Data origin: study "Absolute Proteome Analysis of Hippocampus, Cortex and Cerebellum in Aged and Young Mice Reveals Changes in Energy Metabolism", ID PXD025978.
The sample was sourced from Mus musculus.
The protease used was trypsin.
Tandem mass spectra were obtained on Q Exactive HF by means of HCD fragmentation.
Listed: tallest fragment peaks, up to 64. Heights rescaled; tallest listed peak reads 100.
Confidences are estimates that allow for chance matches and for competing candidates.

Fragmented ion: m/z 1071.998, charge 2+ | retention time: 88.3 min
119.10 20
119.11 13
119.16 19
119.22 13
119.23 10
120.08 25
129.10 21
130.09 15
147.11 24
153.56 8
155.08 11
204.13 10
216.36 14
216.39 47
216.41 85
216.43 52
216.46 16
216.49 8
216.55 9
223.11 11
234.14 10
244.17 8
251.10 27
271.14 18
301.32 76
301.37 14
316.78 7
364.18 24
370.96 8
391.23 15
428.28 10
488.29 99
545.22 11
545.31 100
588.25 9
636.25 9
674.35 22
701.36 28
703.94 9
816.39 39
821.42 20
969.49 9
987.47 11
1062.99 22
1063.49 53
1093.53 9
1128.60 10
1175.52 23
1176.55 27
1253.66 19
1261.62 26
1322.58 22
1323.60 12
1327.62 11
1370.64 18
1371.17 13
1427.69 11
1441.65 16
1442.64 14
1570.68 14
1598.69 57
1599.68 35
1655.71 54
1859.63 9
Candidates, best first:
1. RLATGSDDNCAAFFEGPPFK (good)
Calculated monoisotopic mass: 2141.9840 Da
Share of listed intensity explained: 47%
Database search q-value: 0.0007
From protein: WD repeat-containing protein 1 (Wdr1, O88342)
Residues: 161-180
Termini: one end was not made by the enzyme
Order taken from the database: R1-D7, N9-A12, P18-F19
Explained peaks:
m/z 120.08: imm F
m/z 129.10: y1-H2O
m/z 130.09: y1-NH3
m/z 147.11: y1
m/z 155.08: int(GP)
m/z 391.23: y3
m/z 488.29: y4
m/z 545.31: y5
m/z 588.25: b12^2
m/z 674.35: y6
m/z 701.36: b7
m/z 816.39: b8
m/z 821.42: y7
m/z 1062.99: p-H2O^2
m/z 1063.49: p-NH3^2
m/z 1093.53: y10-NH3
m/z 1175.52: b12
m/z 1322.58: b13
m/z 1327.62: y12
m/z 1442.64: y13
m/z 1598.69: b15
m/z 1655.71: b16